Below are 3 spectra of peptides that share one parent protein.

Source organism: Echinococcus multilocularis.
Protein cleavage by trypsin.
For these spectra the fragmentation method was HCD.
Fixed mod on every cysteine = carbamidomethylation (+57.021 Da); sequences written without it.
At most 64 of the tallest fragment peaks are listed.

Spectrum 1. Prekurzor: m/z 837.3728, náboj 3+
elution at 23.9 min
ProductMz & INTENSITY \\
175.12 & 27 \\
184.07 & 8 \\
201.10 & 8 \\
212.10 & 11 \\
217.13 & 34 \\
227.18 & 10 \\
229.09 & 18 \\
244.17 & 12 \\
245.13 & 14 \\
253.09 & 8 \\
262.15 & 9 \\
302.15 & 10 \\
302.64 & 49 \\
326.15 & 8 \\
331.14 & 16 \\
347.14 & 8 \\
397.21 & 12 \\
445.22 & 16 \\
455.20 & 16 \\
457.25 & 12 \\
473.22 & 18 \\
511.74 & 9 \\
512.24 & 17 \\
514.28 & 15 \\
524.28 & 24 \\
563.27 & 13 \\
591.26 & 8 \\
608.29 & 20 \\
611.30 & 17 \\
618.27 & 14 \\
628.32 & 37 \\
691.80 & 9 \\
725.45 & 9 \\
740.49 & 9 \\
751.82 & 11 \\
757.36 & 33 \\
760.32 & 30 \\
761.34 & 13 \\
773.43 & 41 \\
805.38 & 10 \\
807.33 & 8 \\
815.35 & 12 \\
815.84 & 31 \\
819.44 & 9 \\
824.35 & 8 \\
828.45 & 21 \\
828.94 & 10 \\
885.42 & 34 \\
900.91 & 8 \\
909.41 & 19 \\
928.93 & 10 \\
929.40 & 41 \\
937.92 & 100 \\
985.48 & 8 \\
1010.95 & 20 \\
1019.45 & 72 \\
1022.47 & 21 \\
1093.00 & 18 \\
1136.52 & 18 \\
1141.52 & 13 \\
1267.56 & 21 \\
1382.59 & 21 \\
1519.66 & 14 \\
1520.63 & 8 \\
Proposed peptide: GGGGPFYGGIQHDMNHQENGGPQR
Posterior probability: 99%
Competing matches: -
Fragment ions: 175.12 (y1); 201.10 (a4); 212.10 (internal-GGP); 217.13 (internal-PF-CO); 229.09 (b4); 245.13 (internal-PF); 253.09 (internal-HD); 302.15 (internal-GPF); 326.15 (b5); 445.22 (a6); 455.20 (b6-H2O); 457.25 (y4); 473.22 (b6); 511.74 (y9 2+); 514.28 (y5); 618.27 (b7-H2O); 628.32 (y6); 691.80 (y12 2+); 751.82 (y13-NH3 2+); 757.36 (y7); 760.32 (y13 2+); 815.35 (y14-H2O 2+); 815.84 (y14-NH3 2+); 824.35 (y14 2+); 885.42 (y8); 900.91 (y16-NH3 2+); 909.41 (y16 2+); 928.93 (y17-H2O 2+); 929.40 (y17-NH3 2+); 937.92 (y17 2+); 1010.95 (y18-NH3 2+); 1019.45 (y18 2+); 1022.47 (y9); 1093.00 (y19 2+); 1136.52 (y10); 1141.52 (y20 2+); 1267.56 (y11); 1382.59 (y12); 1519.66 (y13)

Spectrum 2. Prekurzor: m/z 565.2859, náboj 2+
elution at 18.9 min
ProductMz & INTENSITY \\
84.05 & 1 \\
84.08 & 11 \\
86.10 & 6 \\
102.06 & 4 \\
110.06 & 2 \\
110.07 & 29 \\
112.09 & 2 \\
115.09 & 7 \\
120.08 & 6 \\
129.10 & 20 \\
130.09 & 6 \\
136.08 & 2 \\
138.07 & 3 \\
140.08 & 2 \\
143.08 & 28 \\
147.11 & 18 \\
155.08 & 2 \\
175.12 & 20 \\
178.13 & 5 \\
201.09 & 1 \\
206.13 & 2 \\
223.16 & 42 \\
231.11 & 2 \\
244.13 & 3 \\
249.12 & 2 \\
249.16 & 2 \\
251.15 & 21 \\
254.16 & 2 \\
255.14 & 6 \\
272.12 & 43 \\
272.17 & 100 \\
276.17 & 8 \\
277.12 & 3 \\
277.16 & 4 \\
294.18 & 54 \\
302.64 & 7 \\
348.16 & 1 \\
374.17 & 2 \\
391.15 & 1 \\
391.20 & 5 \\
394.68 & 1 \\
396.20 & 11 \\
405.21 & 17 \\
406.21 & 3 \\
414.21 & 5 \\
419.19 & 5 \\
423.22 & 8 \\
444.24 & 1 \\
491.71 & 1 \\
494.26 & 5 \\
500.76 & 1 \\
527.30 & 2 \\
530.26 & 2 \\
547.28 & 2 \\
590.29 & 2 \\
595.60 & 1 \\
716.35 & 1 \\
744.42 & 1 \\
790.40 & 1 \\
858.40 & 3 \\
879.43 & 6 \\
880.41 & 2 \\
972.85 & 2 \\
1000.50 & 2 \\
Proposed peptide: HIYLESDPR
Posterior probability: 99%
Competing matches: -
Fragment ions: 84.05 (imm(E-H2O)); 86.10 (imm(L/I)); 102.06 (imm(E)); 110.07 (imm(H)); 112.09 (imm(R-NH3)); 136.08 (imm(Y)); 175.12 (y1); 223.16 (a2); 249.16 (internal-IY-CO); 251.15 (b2); 254.16 (y2-H2O); 255.14 (y2-NH3); 272.17 (y2); 277.16 (internal-IY); 396.20 (b3-H2O); 414.21 (b3); 527.30 (b4); 716.35 (y6); 858.40 (b7); 879.43 (y7)

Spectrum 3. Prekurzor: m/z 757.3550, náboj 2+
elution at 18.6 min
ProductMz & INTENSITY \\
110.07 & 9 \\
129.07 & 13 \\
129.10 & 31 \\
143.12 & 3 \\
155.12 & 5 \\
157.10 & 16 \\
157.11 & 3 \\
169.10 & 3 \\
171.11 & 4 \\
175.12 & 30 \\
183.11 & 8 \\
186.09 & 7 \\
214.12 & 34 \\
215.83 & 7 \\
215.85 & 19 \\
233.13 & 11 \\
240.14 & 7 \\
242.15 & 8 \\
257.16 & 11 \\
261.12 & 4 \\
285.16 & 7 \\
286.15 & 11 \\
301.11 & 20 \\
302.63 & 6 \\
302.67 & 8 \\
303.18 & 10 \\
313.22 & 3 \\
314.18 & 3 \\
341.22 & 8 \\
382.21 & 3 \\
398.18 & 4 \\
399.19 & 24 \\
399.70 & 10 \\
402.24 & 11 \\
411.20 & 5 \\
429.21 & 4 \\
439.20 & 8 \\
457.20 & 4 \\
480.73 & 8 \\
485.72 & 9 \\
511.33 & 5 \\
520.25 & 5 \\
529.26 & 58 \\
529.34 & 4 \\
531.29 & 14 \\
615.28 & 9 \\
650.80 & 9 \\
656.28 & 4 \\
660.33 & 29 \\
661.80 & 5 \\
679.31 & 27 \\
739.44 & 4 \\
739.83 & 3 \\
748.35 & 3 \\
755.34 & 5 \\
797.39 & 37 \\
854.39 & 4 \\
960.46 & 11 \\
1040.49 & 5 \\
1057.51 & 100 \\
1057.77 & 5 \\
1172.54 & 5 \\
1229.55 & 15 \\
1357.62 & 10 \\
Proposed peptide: GVGAGDPYHEEVQR
Posterior probability: 99%
Competing matches: -
Fragment ions: 110.07 (imm(H)); 129.07 (internal-GA); 129.10 (a2); 157.10 (b2); 157.11 (y1-H2O); 175.12 (y1); 186.09 (internal-GAG); 214.12 (b3); 233.13 (internal-PY-CO); 257.16 (a4); 261.12 (internal-PY); 285.16 (b4); 286.15 (y2-NH3); 301.11 (internal-GAGD); 303.18 (y2); 402.24 (y3); 429.21 (a6); 439.20 (b6-H2O); 457.20 (b6); 480.73 (y7 2+); 520.25 (y8-H2O 2+); 529.26 (y8 2+); 531.29 (y4); 615.28 (y10 2+); 650.80 (y11 2+); 660.33 (y5); 679.31 (y12 2+); 748.35 (p-H2O 2+); 755.34 (internal-PYHEEV); 797.39 (y6); 854.39 (b9); 960.46 (y7); 1040.49 (y8-NH3); 1057.51 (y8); 1172.54 (y9); 1229.55 (y10); 1357.62 (y12)

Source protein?
Fragile X mental retardation syndrome (EmuJ_000524600, A0A068Y0H2).

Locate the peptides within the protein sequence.
HIYLESDPR (430-438), GGGGPFYGGIQHDMNHQENGGPQR (523-546), GVGAGDPYHEEVQR (563-576).

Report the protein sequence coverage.
In residues: 47 of 739, or 6%.